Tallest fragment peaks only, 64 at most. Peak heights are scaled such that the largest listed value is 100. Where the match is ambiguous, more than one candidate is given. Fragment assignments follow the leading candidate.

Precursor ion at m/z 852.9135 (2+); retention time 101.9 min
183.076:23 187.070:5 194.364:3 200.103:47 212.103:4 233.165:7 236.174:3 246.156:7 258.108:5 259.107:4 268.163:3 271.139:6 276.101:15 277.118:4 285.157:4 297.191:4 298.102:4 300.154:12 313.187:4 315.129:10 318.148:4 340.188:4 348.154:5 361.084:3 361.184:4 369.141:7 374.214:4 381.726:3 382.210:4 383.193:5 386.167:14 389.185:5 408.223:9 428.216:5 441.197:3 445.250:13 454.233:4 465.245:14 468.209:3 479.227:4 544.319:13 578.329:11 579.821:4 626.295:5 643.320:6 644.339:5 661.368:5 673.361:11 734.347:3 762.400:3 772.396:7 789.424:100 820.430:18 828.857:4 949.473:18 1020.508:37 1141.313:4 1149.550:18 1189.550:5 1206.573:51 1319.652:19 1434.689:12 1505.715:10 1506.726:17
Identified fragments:
246.16,y2
374.21,y3
445.25,y4
544.32,y5
673.36,y6
820.43,y7
949.47,y8
1020.51,y9
1149.55,y10
1206.57,y11
1319.65,y12
1434.69,y13
1505.72,y14
200.10,b2
271.14,b3
386.17,b4
1189.55,y11-NH3
183.08,b2-NH3
369.14,b4-NH3
187.07,int. AD
258.11,int. GEA
259.11,int. EF-H2O
277.12,int. EF
300.15,int. ADL
315.13,int. QAD
348.15,int. AEF
428.22,int. QADL
1506.73,y14 M+1
Shortlist:
* AQADLGEAEFEVAQAR, probability 99%
Theoretical neutral mass: 1703.8115 Da | Share of listed intensity explained: 59% | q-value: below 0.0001 | Protein match: FusA/NodT family protein (CT0376, Q8KFF1) | Position in protein: 196-211 | Taxon: Chlorobaculum tepidum | Order taken from the database: A1-Q2, A15-R16

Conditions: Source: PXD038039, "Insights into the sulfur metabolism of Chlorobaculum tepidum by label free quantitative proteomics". Sample origin: Chlorobaculum tepidum TLS. Experimental condition: material: whole cell lysate; time: 40 hours post incubation. Proteins were proteolysed with trypsin. The experiment used HCD for fragmentation.